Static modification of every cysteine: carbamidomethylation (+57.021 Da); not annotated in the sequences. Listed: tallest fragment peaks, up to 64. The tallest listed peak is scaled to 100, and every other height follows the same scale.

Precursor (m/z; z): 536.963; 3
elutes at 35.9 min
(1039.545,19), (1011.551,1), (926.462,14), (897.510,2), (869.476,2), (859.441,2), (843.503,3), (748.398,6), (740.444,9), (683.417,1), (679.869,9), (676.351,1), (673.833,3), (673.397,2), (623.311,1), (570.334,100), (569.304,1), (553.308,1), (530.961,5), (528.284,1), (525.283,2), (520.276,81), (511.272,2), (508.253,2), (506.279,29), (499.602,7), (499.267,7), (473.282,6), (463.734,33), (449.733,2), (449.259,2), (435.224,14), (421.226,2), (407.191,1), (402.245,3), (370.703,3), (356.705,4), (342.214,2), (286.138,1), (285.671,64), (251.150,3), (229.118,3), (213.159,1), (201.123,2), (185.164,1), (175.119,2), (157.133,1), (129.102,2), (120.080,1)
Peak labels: 175.119 (y1+ +R), 402.245 (y3+ +QV), 473.282 (y4+ +A), 570.334 (y5+ +P), 285.671 (y5++), 683.417 (y6+ +L), 342.214 (y6++), 740.444 (y7+ +G), 869.476 (y8+ +E), 528.284 (y9++ +W), 679.869 (y11++ +RF), 748.398 (y12++ +H), 499.267 (y12+++), 251.150 (b2+ +LH), 370.703 (b5++ +RFW), 435.224 (b6++ +E), 926.462 (b7+ +G), 463.734 (b7++), 1039.545 (b8+ +L), 520.276 (b8++), 553.308 (y5-NH3+), 511.272 (b8-H2O++), 1011.551 (a8+), 530.961 (p-H2O+++), 120.080 (immonium F), 499.602 (y12+++ M+1)
Potential peptides:
1. LHRFWEGLPAQVR - 99%
Modified residues: none
Formula: C75H113N23O17
Monoisotopic mass: 1607.8685 Da
Share of listed intensity explained: 85%
Residues whose order the peaks leave open: R3-F4, Q11-V12

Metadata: Sample conditions: run type: standard. Tandem mass spectra were obtained by HCD. Origin: chemical peptide synthesis.